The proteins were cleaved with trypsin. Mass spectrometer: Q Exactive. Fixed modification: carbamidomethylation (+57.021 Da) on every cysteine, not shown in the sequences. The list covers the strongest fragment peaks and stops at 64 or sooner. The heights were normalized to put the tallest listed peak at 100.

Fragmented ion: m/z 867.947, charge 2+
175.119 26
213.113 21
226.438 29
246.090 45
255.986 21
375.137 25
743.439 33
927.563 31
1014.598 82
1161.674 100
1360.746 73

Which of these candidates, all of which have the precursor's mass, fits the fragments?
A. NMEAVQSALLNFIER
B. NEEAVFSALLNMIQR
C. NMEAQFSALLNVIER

C, sequence NMEAQFSALLNVIER. Series b and y, matched ions: 4 for A, 1 for B and 8 for C.

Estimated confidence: 99%
Peak assignments: y1 +R = 175.12 | y6 = 743.44 | y8 +AL = 927.56 | y9 +S = 1014.60 | y10 +F = 1161.67 | y12 +AQ = 1360.75 | b2 +NM = 246.09 | b3 +E = 375.14